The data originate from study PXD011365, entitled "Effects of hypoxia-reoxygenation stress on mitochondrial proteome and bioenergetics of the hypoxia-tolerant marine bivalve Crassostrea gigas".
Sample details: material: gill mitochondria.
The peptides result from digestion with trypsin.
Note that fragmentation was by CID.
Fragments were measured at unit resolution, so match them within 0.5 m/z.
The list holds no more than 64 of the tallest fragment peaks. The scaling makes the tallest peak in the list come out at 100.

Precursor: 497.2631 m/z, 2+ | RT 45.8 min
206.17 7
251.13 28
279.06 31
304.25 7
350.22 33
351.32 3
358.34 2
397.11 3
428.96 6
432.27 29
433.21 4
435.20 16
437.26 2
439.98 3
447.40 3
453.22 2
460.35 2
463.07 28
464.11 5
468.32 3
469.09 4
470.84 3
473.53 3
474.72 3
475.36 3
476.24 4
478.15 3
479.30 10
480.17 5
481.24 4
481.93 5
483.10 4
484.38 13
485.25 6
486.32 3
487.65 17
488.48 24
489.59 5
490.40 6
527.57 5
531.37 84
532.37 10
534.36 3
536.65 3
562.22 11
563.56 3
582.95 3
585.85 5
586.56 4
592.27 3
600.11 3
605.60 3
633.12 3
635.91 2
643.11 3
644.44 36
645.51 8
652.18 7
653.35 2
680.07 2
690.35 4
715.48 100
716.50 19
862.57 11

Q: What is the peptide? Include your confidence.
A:
1. MFAIVQER: confident, 99%

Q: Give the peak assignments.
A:
304.25  y2
432.27  y3
531.37  y4
644.44  y5
715.48  y6
862.57  y7
279.06  b2
350.22  b3
562.22  b5
690.35  b6
251.13  a2
534.36  a5
488.48  p-H2O²⁺
351.32  b3 13C
433.21  y3 13C
532.37  y4 13C
645.51  y5 13C
716.50  y6 13C